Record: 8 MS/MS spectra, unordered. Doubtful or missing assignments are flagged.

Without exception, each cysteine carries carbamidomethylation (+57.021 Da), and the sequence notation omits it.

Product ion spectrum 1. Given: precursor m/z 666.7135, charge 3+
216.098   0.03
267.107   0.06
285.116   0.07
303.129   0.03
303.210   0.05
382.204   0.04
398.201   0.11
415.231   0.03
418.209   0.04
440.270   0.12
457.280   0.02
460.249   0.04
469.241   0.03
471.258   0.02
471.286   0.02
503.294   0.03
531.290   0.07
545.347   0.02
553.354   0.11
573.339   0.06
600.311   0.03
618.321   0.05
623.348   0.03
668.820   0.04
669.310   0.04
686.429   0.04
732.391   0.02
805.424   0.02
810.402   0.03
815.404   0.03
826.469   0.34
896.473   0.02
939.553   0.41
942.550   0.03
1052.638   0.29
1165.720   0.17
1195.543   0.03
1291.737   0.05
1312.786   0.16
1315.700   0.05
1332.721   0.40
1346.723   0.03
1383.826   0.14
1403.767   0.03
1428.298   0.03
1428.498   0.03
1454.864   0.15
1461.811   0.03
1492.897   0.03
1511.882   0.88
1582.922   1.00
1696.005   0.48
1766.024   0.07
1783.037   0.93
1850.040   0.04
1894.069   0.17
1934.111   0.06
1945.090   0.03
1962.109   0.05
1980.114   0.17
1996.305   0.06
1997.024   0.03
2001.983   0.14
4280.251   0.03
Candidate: NTSLAGAAFLLLCLLHKR
Probability correct: 99%
What each peak is:
m/z 303.210: y_2
m/z 440.270: y_3
m/z 553.354: y_4
m/z 826.469: y_6
m/z 939.553: y_7
m/z 1052.638: y_8
m/z 1165.720: y_9
m/z 1312.786: y_10
m/z 1383.826: y_11
m/z 1454.864: y_12
m/z 1511.882: y_13
m/z 1582.922: y_14
m/z 1696.005: y_15
m/z 1783.037: y_16
m/z 942.550: y_17++
m/z 216.098: b_2
m/z 303.129: b_3
m/z 1766.024: y_16-NH3
m/z 285.116: b_3-H2O
m/z 398.201: b_4-H2O
m/z 469.241: b_5-H2O
m/z 815.404: b_9-H2O

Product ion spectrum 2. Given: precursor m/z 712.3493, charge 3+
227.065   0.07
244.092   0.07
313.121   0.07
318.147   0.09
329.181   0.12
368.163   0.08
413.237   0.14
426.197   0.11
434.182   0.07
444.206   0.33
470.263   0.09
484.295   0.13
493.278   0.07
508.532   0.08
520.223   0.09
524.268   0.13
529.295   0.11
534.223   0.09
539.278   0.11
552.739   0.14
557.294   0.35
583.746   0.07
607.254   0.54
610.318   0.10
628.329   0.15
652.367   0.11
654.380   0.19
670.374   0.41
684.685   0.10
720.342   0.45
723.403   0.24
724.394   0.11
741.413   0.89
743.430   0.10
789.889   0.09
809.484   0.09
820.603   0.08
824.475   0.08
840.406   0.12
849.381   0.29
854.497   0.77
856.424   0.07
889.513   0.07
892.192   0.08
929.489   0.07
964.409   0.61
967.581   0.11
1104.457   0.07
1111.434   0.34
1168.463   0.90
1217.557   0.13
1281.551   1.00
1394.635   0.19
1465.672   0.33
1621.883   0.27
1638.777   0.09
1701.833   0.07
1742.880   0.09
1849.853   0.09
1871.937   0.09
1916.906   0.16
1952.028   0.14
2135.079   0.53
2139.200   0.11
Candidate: SLQDIIAILGM(+15.99)DELSEEDK
Probability correct: 99%
What each peak is:
m/z 520.223: y_4
m/z 607.254: y_5
m/z 720.342: y_6
m/z 849.381: y_7
m/z 964.409: y_8
m/z 1111.434: y_9
m/z 1168.463: y_10
m/z 1281.551: y_11
m/z 1394.635: y_12
m/z 1465.672: y_13
m/z 789.889: y_14++
m/z 329.181: b_3
m/z 444.206: b_4
m/z 557.294: b_5
m/z 670.374: b_6
m/z 741.413: b_7
m/z 854.497: b_8
m/z 967.581: b_9
m/z 1217.557: y_11-CH4SO
m/z 1916.906: y_17-H2O
m/z 426.197: b_4-H2O
m/z 539.278: b_5-H2O
m/z 652.367: b_6-H2O
m/z 723.403: b_7-H2O
m/z 724.394: b_7-NH3
m/z 529.295: a_5
m/z 244.092: int(QD)
m/z 318.147: int(LGM(+15.99))
m/z 413.237: int(DIIA)
m/z 470.263: int(LQDI)

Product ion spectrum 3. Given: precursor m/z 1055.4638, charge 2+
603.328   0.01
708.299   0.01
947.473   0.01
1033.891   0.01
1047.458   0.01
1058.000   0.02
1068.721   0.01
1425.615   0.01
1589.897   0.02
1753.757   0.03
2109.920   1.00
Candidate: ALGDYMGASCHACIGGTNVR
Probability correct: 60%
Other candidates: none of these, 40%
What each peak is:
m/z 603.328: y_6
m/z 947.473: y_9
m/z 1753.757: y_16
m/z 708.299: b_7
m/z 2109.920: p

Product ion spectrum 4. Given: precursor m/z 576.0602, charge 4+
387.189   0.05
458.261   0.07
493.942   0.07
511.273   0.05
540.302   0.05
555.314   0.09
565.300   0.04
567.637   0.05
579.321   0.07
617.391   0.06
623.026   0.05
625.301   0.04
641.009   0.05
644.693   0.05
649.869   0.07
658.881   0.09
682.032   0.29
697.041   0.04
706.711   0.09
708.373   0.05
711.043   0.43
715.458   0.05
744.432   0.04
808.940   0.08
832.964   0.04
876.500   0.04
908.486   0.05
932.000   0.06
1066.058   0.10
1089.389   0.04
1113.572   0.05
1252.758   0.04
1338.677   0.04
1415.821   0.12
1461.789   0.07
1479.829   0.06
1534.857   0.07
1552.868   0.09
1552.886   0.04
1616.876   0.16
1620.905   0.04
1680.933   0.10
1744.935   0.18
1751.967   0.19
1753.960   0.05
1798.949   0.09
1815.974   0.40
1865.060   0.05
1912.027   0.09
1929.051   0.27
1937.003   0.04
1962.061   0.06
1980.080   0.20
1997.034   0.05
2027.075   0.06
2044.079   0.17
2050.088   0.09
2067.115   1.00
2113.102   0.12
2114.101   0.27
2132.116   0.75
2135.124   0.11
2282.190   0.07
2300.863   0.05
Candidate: GISDLAQHYLM(+15.99)RANVTAIRR
Probability correct: 90%
What each peak is:
m/z 715.458: y_6
m/z 658.881: y_11++
m/z 1479.829: y_12
m/z 493.942: y_12+++
m/z 1616.876: y_13
m/z 808.940: y_13++
m/z 1744.935: y_14
m/z 1815.974: y_15
m/z 908.486: y_15++
m/z 1929.051: y_16
m/z 2044.079: y_17
m/z 682.032: y_17+++
m/z 1066.058: y_18++
m/z 711.043: y_18+++
m/z 1252.758: y_11-CH4SO
m/z 649.869: y_11-H2O++
m/z 1415.821: y_12-CH4SO
m/z 1552.886: y_13-CH4SO
m/z 1680.933: y_14-CH4SO
m/z 1751.967: y_15-CH4SO
m/z 1798.949: y_15-NH3
m/z 1865.060: y_16-CH4SO
m/z 1912.027: y_16-NH3
m/z 1980.080: y_17-CH4SO
m/z 2027.075: y_17-NH3
m/z 2067.115: y_18-CH4SO
m/z 2113.102: y_18-H2O
m/z 2114.101: y_18-NH3
m/z 387.189: int(SDLA)

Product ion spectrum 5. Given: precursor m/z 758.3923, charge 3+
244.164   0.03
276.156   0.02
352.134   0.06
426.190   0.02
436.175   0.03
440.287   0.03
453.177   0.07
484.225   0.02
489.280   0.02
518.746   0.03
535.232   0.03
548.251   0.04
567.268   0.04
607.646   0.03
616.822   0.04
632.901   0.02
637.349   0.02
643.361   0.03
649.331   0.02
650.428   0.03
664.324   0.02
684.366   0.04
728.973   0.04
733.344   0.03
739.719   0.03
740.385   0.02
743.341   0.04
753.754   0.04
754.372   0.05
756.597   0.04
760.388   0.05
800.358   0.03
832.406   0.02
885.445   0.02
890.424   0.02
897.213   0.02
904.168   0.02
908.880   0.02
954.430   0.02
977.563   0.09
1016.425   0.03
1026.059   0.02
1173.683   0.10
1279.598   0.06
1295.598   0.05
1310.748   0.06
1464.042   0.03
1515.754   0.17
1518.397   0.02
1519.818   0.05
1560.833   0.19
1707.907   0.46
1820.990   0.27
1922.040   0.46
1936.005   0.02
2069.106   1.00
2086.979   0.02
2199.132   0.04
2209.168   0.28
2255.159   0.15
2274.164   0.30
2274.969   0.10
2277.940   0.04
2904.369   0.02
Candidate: GM(+15.99)FTLFSYHPVPTEPLPVPK
Probability correct: 99%
What each peak is:
m/z 244.164: y_2
m/z 440.287: y_4
m/z 650.428: y_6
m/z 977.563: y_9
m/z 489.280: y_9++
m/z 1173.683: y_11
m/z 1310.748: y_12
m/z 1560.833: y_14
m/z 1707.907: y_15
m/z 1820.990: y_16
m/z 1922.040: y_17
m/z 2069.106: y_18
m/z 352.134: b_3
m/z 453.177: b_4
m/z 800.358: b_7
m/z 1026.059: y_18-H2O++
m/z 2199.132: y_19-NH3
m/z 548.251: b_5-H2O
m/z 649.331: b_6-CH4SO
m/z 535.232: int(FSYH)

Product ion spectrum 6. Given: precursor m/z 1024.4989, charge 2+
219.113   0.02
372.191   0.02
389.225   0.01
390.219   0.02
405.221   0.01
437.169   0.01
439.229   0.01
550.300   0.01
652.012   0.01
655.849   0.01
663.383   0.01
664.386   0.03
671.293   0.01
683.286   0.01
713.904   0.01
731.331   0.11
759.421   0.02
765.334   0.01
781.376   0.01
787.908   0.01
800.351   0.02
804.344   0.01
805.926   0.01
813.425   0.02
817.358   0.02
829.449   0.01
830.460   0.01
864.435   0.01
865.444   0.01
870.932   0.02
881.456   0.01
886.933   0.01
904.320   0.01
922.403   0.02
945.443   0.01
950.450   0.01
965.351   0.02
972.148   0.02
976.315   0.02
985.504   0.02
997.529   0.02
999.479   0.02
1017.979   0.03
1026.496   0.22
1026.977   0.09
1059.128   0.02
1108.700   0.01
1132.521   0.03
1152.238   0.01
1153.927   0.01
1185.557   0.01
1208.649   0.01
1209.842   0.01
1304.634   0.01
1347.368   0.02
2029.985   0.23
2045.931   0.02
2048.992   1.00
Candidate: QFLLQQASSLNSPGNNDSK
Probability correct: 90%
What each peak is:
m/z 731.331: y_7
m/z 1132.521: y_11
m/z 886.933: y_17++
m/z 389.225: b_3
m/z 829.449: b_7
m/z 800.351: y_8-H2O
m/z 765.334: y_15-NH3++
m/z 372.191: b_3-NH3
m/z 985.504: b_9-H2O

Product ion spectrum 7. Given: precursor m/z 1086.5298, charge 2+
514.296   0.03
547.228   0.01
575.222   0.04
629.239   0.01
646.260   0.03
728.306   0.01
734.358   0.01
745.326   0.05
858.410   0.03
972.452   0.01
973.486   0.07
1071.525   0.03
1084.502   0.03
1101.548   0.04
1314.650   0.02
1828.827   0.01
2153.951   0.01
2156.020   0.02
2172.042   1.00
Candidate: SNCNVAVINVGAPAAGM(+15.99)NAAVR
Probability correct: 90%
What each peak is:
m/z 734.358: y_7
m/z 973.486: y_10
m/z 1101.548: y_12
m/z 1314.650: y_14
m/z 575.222: b_5
m/z 646.260: b_6
m/z 745.326: b_7
m/z 858.410: b_8
m/z 972.452: b_9
m/z 1071.525: b_10
m/z 629.239: b_6-NH3
m/z 728.306: b_7-NH3
m/z 547.228: a_5

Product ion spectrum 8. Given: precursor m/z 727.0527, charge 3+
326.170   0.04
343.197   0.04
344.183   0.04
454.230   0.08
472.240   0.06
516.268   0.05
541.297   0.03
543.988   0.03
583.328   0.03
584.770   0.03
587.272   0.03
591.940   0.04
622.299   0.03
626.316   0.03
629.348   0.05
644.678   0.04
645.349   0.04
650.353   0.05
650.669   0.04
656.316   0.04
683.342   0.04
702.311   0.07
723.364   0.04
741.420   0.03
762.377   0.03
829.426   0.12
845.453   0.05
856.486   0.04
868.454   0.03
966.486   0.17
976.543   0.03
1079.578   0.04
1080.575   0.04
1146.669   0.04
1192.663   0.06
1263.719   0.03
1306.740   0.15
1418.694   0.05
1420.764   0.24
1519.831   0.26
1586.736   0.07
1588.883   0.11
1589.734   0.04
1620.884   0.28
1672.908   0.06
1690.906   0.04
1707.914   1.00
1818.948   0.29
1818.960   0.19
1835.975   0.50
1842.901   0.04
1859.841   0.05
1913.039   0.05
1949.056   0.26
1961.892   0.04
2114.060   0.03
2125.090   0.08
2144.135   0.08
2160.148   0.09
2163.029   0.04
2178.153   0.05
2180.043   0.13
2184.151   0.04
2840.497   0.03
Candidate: ETLQSTVDILLHHIFQER
Probability correct: 99%
What each peak is:
m/z 829.426: y_6
m/z 966.486: y_7
m/z 1079.578: y_8
m/z 1192.663: y_9
m/z 1420.764: y_11
m/z 1519.831: y_12
m/z 1620.884: y_13
m/z 1707.914: y_14
m/z 1835.975: y_15
m/z 1949.056: y_16
m/z 650.353: y_16+++
m/z 344.183: b_3
m/z 472.240: b_4
m/z 1690.906: y_14-NH3
m/z 845.453: y_14-H2O++
m/z 1818.948: y_15-NH3
m/z 326.170: b_3-H2O
m/z 454.230: b_4-H2O
m/z 343.197: int(TLQ)
m/z 1080.575: y_8 M+1

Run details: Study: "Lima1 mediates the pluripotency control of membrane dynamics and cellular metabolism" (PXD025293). Derived from Mus musculus. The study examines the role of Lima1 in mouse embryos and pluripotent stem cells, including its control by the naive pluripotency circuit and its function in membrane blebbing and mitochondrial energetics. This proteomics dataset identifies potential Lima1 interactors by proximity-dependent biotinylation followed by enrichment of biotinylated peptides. Digestion enzyme: trypsin. Instrument = timsTOF Pro. The peak lists were processed by MaxQuant, which moves fragments of known charge to their 1+ m/z.